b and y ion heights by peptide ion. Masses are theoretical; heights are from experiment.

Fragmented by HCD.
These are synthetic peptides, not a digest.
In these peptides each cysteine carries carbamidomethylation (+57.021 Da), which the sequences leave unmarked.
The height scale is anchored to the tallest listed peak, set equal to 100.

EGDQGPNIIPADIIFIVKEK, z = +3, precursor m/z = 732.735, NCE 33
147.1128 5 y1+
187.0713 3 b2+
276.1554 8 y2+
302.0983 2 b3+
404.2504 17 y3+
430.1569 5 b4+
438.7813 3 y7++
487.1783 4 b5+
503.3188 21 y4+
588.3553 3 y10++
616.4028 20 y5+
636.8817 55 y11++
693.4238 14 y12++
698.2740 23 b7+
763.4713 49 y6+
811.3581 32 b8+
855.5137 5 y15++
876.5553 25 y7+
924.4421 14 b9+
989.6394 8 y8+
1104.6664 12 y9+
1175.7035 8 y10+
1207.5590 3 b12+
1272.7562 100 y11+
1385.8402 8 y12+

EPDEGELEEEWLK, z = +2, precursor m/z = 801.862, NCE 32
147.1128 45 y1+
227.1026 4 b2+
260.1969 45 y2+
342.1296 9 b3+
446.2762 62 y3+
528.1936 8 b5+
575.3188 37 y4+
657.2362 3 b6+
704.3614 54 y5+
737.3408 14 y12++
770.3203 3 b7+
833.4039 73 y6+
899.3629 2 b8+
946.4880 100 y7+
1028.4055 4 b9+
1075.5306 29 y8+
1132.5521 90 y9+
1157.4481 3 b10+
1261.5947 16 y10+
1376.6216 23 y11+

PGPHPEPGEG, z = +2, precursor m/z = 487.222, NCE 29
155.0815 17 b2+
205.0819 9 y2+
308.1479 12 b6++
356.6743 13 b7++
359.1561 91 y4+
385.1850 19 b8++
389.1932 85 b4+
449.7063 36 b9++
585.2515 22 y6+
615.2885 100 b6+
769.3628 66 b8+

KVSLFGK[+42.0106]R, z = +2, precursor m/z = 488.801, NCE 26
175.1190 4 y1+
228.1707 13 b2+
315.2027 2 b3+
345.2245 5 y2+
402.2459 8 y3+
428.2867 3 b4+
549.3143 19 y4+
575.3552 2 b5+
662.3984 10 y5+
749.4304 100 y6+
848.4988 39 y7+

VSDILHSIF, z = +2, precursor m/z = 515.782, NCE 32
187.1077 82 b2+
302.1347 33 b3+
333.1845 15 b6++
503.2613 73 y4+
665.3617 63 b6+
729.4294 19 y6+
844.4564 57 y7+
931.4883 100 y8+

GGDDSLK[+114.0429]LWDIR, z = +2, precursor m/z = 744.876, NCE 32
115.0502 3 b2+
175.1190 17 y1+
230.0771 10 b3+
288.2030 100 y2+
345.1041 9 b4+
403.2299 28 y3+
432.1361 11 b5+
472.7693 4 y6++
529.3113 2 y7++
545.2202 6 b6+
572.8273 2 y8++
589.3093 45 y4+
630.3408 2 y9++
687.8542 13 y10++
702.3933 66 y5+
716.3650 3 y11++
787.3581 12 b7+
900.4421 7 b8+
944.5312 54 y6+
1057.6152 19 y7+
1086.5215 2 b9+
1144.6473 15 y8+
1201.5483 3 b10+
1259.6743 4 y9+
1374.7012 1 y10+

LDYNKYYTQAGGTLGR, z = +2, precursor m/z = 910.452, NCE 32
175.1190 6 y1+
229.1183 11 b2+
232.1404 7 y2+
345.2245 4 y3+
392.1816 11 b3+
446.2722 2 y4+
503.2936 6 y5+
506.2245 7 b4+
560.3151 21 y6+
631.3522 22 y7+
634.3195 7 b5+
657.8437 17 y12++
714.8651 9 y13++
759.4108 20 y8+
796.3968 19 y14++
797.3828 20 b6+
853.9103 5 y15++
860.4584 57 y9+
960.4462 6 b7+
1023.5218 96 y10+
1061.4939 2 b8+
1186.5851 100 y11+
1314.6801 15 y12+
1428.7230 6 y13+
1591.7864 2 y14+

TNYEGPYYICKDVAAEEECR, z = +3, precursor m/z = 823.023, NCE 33
175.1190 8 y1+
216.0979 100 b2+
335.1496 23 y2+
379.1612 23 b3+
464.1922 12 y3+
482.2137 1 y8++
508.2038 4 b4+
565.2253 3 b5+
593.2348 23 y4+
603.7746 7 y10++
683.7899 13 y11++
722.2774 24 y5+
740.3320 8 y12++
793.3145 46 y6+
821.8636 17 y13++
864.3516 69 y7+
951.9217 26 y15++
963.4200 31 y8+
980.4324 75 y16++
1044.9537 27 y17++
1078.4470 44 y9+
1126.4854 36 y18++
1206.5419 22 y10+
1366.5726 42 y11+
1479.6566 16 y12+
1642.7200 4 y13+

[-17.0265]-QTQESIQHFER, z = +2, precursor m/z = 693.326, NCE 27
175.1190 26 y1+
213.0870 4 b2+
304.1616 26 y2+
341.1456 41 b3+
358.6774 2 y5++
415.2194 5 y6++
451.2299 52 y3+
458.7354 33 y7++
470.1881 41 b4+
523.2567 13 y8++
557.2202 24 b5+
587.2860 10 y9++
588.2889 87 y4+
637.8098 2 y10++
670.3043 6 b6+
716.3475 100 y5+
829.4315 31 y6+
916.4636 55 y7+
935.4218 15 b8+
1045.5061 23 y8+
1082.4901 9 b9+
1211.5327 13 b10+

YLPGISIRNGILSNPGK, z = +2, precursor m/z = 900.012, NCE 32
147.1128 2 y1+
204.1343 3 y2+
277.1547 4 b2+
301.1870 26 y3+
415.2299 3 y4+
502.2620 4 y5+
615.3461 2 y6+
761.9387 52 y15++
818.4807 2 y16++
900.5302 100 b8+
1184.6786 2 b11+
1255.7117 3 y12+
1297.7627 1 b12+
1384.7947 2 b13+
1498.8376 7 b14+
1522.8700 5 y15+

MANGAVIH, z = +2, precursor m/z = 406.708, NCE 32
156.0768 100 y1+
203.0849 21 b2+
248.6475 1 y5++
269.1608 55 y2+
317.1278 2 b3+
368.2292 13 y3+
374.1493 1 b4+
439.2664 4 y4+
496.2878 11 y5+
610.3307 14 y6+
681.3679 17 y7+

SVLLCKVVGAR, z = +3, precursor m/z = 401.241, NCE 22
187.1077 15 b2+
300.1918 3 b3+
303.1775 7 y3+
395.2236 16 y7++
402.2459 8 y4+
451.7657 21 y8++
501.3144 5 y5+
508.3077 100 y9++
557.8419 2 y10++
629.4093 4 y6+
789.4399 5 y7+
800.4698 2 b7+